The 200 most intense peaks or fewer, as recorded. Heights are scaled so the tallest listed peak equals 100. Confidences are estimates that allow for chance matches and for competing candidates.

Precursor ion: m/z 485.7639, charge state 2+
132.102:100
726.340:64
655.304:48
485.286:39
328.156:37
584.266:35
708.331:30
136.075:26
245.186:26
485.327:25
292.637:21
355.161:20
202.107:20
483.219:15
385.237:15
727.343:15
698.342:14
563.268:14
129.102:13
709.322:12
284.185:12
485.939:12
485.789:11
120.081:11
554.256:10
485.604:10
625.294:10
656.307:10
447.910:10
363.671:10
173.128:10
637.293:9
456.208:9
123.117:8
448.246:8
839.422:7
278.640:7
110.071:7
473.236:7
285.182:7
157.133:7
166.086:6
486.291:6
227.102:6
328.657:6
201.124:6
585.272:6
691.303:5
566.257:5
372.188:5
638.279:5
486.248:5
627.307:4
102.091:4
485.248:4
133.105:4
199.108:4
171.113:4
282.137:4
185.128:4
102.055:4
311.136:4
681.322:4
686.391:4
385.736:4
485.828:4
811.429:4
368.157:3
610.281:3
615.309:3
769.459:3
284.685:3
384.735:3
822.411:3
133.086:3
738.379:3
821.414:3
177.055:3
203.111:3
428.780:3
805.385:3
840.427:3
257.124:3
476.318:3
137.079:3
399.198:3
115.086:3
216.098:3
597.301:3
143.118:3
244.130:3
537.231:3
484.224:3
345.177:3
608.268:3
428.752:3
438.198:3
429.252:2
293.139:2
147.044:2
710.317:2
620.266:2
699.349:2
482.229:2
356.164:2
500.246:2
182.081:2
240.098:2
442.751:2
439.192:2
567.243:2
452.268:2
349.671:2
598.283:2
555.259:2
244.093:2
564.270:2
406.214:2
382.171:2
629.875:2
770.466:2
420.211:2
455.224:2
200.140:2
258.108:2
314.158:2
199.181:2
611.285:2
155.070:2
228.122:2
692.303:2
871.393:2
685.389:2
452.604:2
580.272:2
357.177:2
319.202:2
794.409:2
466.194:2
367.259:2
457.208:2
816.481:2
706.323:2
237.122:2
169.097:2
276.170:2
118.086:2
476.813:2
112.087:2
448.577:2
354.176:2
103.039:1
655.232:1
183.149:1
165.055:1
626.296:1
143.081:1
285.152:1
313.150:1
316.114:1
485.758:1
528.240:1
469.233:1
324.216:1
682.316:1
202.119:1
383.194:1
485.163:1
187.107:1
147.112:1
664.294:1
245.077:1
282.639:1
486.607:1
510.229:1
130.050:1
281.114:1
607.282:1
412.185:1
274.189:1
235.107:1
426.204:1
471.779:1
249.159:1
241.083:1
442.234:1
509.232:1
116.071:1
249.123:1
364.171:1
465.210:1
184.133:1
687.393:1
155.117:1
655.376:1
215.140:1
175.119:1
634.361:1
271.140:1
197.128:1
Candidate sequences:
1. TPEQQAAIL | secure, 99%
Chemical formula: C42H71N11O15; Monoisotopic mass: 969.5131 Da; Matched intensity: 45%; Backbone bonds with an ion: 6 of 8; Protein match: Interferon regulatory factor 9 (IRF9, Q00978); Position in protein: 382-390; Taxon: Homo sapiens
Interpreted peaks: 132.102 is y1 +L, 245.186 is y2 +I, 199.108 is b2 +TP, 456.208 is b4 +EQ, 584.266 is b5 +Q, 655.304 is b6 +A, 726.340 is b7 +A, 839.422 is b8 +I, 438.198 is b4-18, 566.257 is b5-18, 567.243 is b5-17, 637.293 is b6-18, 638.279 is b6-17, 708.331 is b7-18, 821.414 is b8-18, 171.113 is a2, 627.307 is a6, 698.342 is a7, 811.429 is a8, 115.086 is int AA-28, 143.081 is int AA, 157.133 is int AI-28, 185.128 is int AI, 227.102 is int PE, 240.098 is int EQ-18, 257.124 is int QQ, 258.108 is int EQ, 271.140 is int QAA, 355.161 is int PEQ, 399.198 is int QQAA, 483.219 is int PEQQ, 554.256 is int PEQQA, 625.294 is int PEQQAA, 102.055 is immonium E, 133.105 is y1+i, 356.164 is int PEQ+i, 457.208 is b4+i, 484.224 is int PEQQ+i, 555.259 is int PEQQA+i, 585.272 is b5+i, 626.296 is int PEQQAA+i, 656.307 is b6+i, 699.349 is a7+i, 727.343 is b7+i, 840.427 is b8+i

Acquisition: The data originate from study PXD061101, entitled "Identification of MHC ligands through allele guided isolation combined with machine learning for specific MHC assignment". Organism(s): Homo sapiens. The sample: strain: LP-1; material: cell line MHC class I immunopeptides; extract: 35% acetonitrile C18 elution. Which protease was used? None; the peptides were measured undigested. Mass spectrometer Q Exactive, fragmentation HCD.